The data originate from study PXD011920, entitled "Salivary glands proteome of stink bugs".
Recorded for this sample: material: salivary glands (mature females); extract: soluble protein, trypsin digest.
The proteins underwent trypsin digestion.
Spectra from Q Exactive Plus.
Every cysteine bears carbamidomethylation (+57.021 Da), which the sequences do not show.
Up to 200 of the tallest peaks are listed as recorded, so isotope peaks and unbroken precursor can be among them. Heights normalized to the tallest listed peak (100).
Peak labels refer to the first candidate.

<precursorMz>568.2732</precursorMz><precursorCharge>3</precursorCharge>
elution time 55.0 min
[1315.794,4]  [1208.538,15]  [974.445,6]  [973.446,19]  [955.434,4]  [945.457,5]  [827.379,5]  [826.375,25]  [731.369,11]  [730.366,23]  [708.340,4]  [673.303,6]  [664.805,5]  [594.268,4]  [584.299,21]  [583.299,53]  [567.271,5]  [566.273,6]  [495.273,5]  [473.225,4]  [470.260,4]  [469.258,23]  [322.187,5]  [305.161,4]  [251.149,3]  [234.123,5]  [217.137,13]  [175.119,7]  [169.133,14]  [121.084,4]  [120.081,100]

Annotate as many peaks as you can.
Imm-F = 120.081; Imm-F iso1 = 121.084; y1 = 175.119; a2 = 217.137; internal-LH = 251.149; y2-NH3 = 305.161; y2 = 322.187; y3 = 469.258; y3 iso1 = 470.260; b4 = 495.273; y4-NH3 = 566.273; y4-NH3 iso1 = 567.271; y4 = 583.299; y4 iso1 = 584.299; y10(2+) = 673.303; y5 = 730.366; y5 iso1 = 731.369; b7 = 826.375; b7 iso1 = 827.379; b8-H2O = 955.434; b8 = 973.446; b8 iso1 = 974.445; y9 = 1208.538

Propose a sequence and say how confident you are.
#1 IMLHSEDFFNFFR (almost certain)

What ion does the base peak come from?
The signal at m/z 120.081 corresponds to Imm-F, namely the immonium ion of phenylalanine.

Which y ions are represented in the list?
y1, y2, y3, y4, y5, y9 and y10.